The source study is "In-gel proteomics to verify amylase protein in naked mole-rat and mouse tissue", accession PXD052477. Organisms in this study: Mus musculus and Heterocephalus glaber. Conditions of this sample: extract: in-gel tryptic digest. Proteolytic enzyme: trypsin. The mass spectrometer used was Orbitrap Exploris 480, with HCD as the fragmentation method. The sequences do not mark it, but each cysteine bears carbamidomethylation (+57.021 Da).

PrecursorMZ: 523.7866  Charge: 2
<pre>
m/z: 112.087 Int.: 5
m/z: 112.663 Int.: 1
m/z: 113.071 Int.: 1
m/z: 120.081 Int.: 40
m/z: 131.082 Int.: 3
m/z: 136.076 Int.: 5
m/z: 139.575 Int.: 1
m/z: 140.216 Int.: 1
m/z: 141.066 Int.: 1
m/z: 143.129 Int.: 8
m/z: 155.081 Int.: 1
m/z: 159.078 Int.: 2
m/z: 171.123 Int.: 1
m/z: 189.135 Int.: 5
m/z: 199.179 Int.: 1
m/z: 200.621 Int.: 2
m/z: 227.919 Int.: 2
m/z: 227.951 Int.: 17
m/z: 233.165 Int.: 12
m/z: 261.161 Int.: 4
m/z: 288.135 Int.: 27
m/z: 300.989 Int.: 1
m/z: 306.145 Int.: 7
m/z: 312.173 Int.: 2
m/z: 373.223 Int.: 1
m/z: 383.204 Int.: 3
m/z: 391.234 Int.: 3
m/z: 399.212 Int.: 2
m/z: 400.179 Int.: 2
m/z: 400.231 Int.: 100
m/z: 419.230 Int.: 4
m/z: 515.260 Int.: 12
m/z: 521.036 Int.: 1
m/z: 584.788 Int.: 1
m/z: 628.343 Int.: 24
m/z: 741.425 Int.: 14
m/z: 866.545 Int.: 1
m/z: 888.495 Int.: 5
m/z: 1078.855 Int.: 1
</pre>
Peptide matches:
1. SAFLQ(+0.98)VQPR (high)
Modifications: deamidation on Q5 | Molecular formula: C47H75N13O14 | Share of listed intensity explained: 78% | Backbone bonds with an ion: 4 of 8 | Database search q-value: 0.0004 | Source protein: Calmodulin-regulated spectrin-associated protein 3 (Camsap3, Q80VC9) | Position in protein: 636-644 | Taxon: Mus musculus | Residues whose order the peaks leave open: S1-A2, Q5-V6, Q7-R9
Marked peaks:
<pre>
m/z: 112.087 Int.: 5 <Imm-R-NH3>
m/z: 112.663 Int.: 1 <unknown>
m/z: 113.071 Int.: 1 <unknown>
m/z: 120.081 Int.: 40 <Imm-F>
m/z: 131.082 Int.: 3 <a2+>
m/z: 136.076 Int.: 5 <unknown>
m/z: 139.575 Int.: 1 <unknown>
m/z: 140.216 Int.: 1 <unknown>
m/z: 141.066 Int.: 1 <b2-H2O+>
m/z: 143.129 Int.: 8 <unknown>
m/z: 155.081 Int.: 1 <unknown>
m/z: 159.078 Int.: 2 <b2+>
m/z: 171.123 Int.: 1 <unknown>
m/z: 189.135 Int.: 5 <unknown>
m/z: 199.179 Int.: 1 <unknown>
m/z: 200.621 Int.: 2 <unknown>
m/z: 227.919 Int.: 2 <unknown>
m/z: 227.951 Int.: 17 <unknown>
m/z: 233.165 Int.: 12 <internal FL-CO>
m/z: 261.161 Int.: 4 <internal FL>
m/z: 288.135 Int.: 27 <b3-H2O+>
m/z: 300.989 Int.: 1 <unknown>
m/z: 306.145 Int.: 7 <b3+>
m/z: 312.173 Int.: 2 <unknown>
m/z: 373.223 Int.: 1 <unknown>
m/z: 383.204 Int.: 3 <y3-NH3+>
m/z: 391.234 Int.: 3 <a4+>
m/z: 399.212 Int.: 2 <unknown>
m/z: 400.179 Int.: 2 <unknown>
m/z: 400.231 Int.: 100 <y3+>
m/z: 419.230 Int.: 4 <b4+>
m/z: 515.260 Int.: 12 <unknown>
m/z: 521.036 Int.: 1 <unknown>
m/z: 584.788 Int.: 1 <unknown>
m/z: 628.343 Int.: 24 <y5+>
m/z: 741.425 Int.: 14 <y6+>
m/z: 866.545 Int.: 1 <unknown>
m/z: 888.495 Int.: 5 <y7+>
m/z: 1078.855 Int.: 1 <unknown>
</pre>